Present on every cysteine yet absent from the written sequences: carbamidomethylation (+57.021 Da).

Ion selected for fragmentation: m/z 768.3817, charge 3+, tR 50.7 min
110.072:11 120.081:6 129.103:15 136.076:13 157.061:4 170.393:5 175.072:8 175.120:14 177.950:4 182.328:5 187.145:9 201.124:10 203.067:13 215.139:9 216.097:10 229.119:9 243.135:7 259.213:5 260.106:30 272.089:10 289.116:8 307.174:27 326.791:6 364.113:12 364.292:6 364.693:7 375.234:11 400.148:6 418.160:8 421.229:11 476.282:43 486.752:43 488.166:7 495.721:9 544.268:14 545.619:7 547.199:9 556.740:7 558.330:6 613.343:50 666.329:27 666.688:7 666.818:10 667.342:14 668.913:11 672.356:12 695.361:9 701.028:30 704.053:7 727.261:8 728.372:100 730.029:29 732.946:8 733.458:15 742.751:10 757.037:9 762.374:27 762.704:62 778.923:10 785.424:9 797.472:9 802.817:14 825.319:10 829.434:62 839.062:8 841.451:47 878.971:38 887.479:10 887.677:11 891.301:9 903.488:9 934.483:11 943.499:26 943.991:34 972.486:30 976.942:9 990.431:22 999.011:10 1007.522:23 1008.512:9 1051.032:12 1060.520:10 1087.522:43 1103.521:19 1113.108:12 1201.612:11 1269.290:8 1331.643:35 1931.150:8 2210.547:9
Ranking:
* N(deam)SSQEVTKDLLDMIDHTSIR (firm)
Mods: deamidation on N1
Monoisotopic mass: 2302.1111 Da
Precursor error: +5.3 ppm
Matched intensity: 65%
Protein: Uncharacterized protein C3orf62 (C3orf62, Q6ZUJ4)
Taxon: Homo sapiens
Neutral mass: 2302.123 Da
Identified fragments: 110.072 -> H immonium | 175.072 -> a2 | 175.120 -> y1 | 201.124 -> VT internal | 203.067 -> b2 | 216.097 -> SQ internal | 229.119 -> EV internal | 272.089 -> b3-H2O | 307.174 -> y5²⁺ | 364.693 -> y6²⁺ | 375.234 -> y3 | 400.148 -> b4-H2O | 418.160 -> b4 | 421.229 -> y7²⁺ | 476.282 -> y4 | 486.752 -> y8²⁺ | 495.721 -> b9²⁺ | 544.268 -> y9²⁺ | 547.199 -> b5 | 613.343 -> y5 | 666.329 -> b12²⁺ | 701.028 -> y18³⁺ | 728.372 -> y6 | 762.374 -> parent-H2O³⁺ | 762.704 -> parent-NH3³⁺ | 778.923 -> y13²⁺ | 829.434 -> y14²⁺ | 841.451 -> y7 | 878.971 -> y15²⁺ | 934.483 -> y16-H2O²⁺ | 943.499 -> y16²⁺ | 972.486 -> y8 | 990.431 -> b9 | 999.011 -> y17-NH3²⁺ | 1007.522 -> y17²⁺ | 1051.032 -> y18²⁺ | 1087.522 -> y9 | 1103.521 -> b10 | 1331.643 -> b12

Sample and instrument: The sample derives from Homo sapiens. Fragmentation technique: HCD.